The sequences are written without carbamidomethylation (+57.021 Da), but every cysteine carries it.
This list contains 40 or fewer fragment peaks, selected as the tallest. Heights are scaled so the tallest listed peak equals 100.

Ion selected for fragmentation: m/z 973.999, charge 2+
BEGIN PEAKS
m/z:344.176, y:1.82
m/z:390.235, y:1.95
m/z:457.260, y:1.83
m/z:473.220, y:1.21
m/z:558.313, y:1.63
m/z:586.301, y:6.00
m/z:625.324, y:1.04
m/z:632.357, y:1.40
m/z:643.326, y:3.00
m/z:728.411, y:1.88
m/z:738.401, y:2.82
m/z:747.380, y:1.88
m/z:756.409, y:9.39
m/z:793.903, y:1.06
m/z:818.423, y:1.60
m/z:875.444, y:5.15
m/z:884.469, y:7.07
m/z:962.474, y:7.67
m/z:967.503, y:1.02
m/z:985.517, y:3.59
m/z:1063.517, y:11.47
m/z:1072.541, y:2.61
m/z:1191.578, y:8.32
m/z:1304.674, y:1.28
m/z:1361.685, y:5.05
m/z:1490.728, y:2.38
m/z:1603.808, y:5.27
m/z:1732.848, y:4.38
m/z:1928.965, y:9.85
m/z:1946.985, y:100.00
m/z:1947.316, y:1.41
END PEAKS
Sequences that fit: {"ITELEGLQTSGADEITAAK": 0.99}
PTMs: none | Calculated monoisotopic mass: 1945.9844 Da | Bonds covered: 13 of 18 | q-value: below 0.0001 | Source protein: Uncharacterized protein (PDIGIT_LOCUS7175, A0A9W4UFV2) | Location: 581-599 | Protein's organism: Periconia digitata | Residues the ladder does not order: I1-T2, E14-I15, T16-K19
Peak assignments: b3 at 344.176; y4 at 390.235; b4 at 457.260; y10-NH3++ at 473.220; a5 at 558.313; b5 at 586.301; b6-H2O at 625.324; y6 at 632.357; b6 at 643.326; a7 at 728.411; b7-H2O at 738.401; y7 at 747.380; b7 at 756.409; y16-NH3++ at 793.903; y8 at 818.423; y9 at 875.444; b8 at 884.469; y10 at 962.474; b9-H2O at 967.503; b9 at 985.517; y11 at 1063.517; b10 at 1072.541; y12 at 1191.578; y13 at 1304.674; y14 at 1361.685; y15 at 1490.728; y16 at 1603.808; y17 at 1732.848; precursor at 1946.985

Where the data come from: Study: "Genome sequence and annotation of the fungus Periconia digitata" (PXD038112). Source species: Periconia digitata. The sample: strain: Y3 (CNCM I-4278); material: mycelium. Enzyme: trypsin. For these measurements the instrument was timsTOF Pro.